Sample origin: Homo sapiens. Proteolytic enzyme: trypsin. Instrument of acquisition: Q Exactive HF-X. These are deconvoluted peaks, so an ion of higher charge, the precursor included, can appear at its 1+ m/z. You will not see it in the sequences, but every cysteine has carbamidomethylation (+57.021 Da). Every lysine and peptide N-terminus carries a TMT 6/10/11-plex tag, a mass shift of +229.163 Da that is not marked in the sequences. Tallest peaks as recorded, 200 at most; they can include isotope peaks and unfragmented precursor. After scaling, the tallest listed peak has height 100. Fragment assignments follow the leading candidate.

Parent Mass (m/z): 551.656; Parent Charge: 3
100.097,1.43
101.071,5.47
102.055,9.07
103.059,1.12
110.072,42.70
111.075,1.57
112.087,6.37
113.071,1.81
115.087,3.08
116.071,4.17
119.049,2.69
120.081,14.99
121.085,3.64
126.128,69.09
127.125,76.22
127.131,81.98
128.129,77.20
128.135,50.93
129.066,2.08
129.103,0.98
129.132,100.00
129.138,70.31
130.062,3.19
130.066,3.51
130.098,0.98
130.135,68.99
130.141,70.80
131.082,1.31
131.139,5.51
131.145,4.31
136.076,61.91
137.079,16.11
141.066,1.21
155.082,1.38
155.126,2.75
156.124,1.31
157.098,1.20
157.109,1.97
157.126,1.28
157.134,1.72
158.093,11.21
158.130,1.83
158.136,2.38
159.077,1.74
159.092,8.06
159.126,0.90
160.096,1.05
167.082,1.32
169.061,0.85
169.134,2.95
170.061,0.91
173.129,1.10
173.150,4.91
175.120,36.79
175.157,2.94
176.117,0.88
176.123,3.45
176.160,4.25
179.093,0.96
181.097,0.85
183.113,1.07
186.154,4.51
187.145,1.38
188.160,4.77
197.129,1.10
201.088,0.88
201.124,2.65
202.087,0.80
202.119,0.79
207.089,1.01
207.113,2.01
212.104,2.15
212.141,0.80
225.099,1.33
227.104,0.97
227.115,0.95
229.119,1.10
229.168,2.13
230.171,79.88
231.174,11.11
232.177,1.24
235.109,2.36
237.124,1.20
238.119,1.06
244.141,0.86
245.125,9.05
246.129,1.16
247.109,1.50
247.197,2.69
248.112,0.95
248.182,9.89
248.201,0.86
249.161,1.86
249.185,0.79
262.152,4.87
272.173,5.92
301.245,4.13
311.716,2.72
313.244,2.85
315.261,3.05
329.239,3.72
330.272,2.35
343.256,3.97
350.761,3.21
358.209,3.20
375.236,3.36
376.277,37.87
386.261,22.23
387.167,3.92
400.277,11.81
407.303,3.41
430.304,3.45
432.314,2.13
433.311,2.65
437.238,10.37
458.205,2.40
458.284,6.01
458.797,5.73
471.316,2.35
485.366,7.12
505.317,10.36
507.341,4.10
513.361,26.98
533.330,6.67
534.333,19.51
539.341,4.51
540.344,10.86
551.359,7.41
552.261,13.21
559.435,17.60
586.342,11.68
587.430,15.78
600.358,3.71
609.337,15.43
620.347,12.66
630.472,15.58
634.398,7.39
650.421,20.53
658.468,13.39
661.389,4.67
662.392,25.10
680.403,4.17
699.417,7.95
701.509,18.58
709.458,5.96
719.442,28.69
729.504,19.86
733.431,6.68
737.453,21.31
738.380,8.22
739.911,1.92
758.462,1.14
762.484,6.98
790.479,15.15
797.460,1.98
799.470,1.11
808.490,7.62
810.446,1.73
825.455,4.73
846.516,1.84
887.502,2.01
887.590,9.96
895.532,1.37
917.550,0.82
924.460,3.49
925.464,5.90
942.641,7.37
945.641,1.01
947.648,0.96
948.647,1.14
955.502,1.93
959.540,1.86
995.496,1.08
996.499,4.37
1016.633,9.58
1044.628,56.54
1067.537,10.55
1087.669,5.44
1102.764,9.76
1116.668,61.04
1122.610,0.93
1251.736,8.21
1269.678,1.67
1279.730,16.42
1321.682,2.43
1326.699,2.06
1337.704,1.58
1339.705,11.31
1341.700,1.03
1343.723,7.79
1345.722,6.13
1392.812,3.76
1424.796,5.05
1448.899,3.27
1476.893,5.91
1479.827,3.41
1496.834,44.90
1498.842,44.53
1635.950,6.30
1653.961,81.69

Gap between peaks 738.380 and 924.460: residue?
A gap of 186.080 fits tryptophan (W), residue mass 186.079.

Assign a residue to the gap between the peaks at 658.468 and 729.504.
The interval measures 71.036 and matches alanine (A), residue mass 71.037.

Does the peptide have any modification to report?
No, none to report.

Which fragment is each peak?
175.120 y1 +R
262.152 y2 +S
375.236 y3 +L
609.337 y5 +AY
738.380 y6 +E
924.460 y7 +W
995.496 y8 +A
587.430 b1 +K
658.468 b2 +A
729.504 b3 +A
1044.628 b5 +WE
157.109 y1-18
158.093 y1-17
244.141 y2-18
245.125 y2-17
358.209 y3-17
559.435 a1
630.472 a2
701.509 a3
1016.633 a5
387.167 int(AWE)
458.205 int(AAWE)
102.055 E immonium
112.087 R-17 immonium
136.076 Y immonium
159.092 W immonium
230.171 intact tag
126.128 reporter ion
127.125 reporter ion
127.131 reporter ion
128.129 reporter ion
128.135 reporter ion
129.132 reporter ion
129.138 reporter ion
130.135 reporter ion
130.141 reporter ion
131.139 reporter ion
131.145 reporter ion
103.059 E immonium iso1
137.079 Y immonium iso1
160.096 W immonium iso1
176.123 y1 iso1
231.174 intact tag iso1
232.177 intact tag iso2
246.129 y2-17 iso1

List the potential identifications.
KAAWEAYLSR (0.99)

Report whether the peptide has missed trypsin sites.
1, after K1.

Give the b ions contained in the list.
b1, b2, b3 and b5.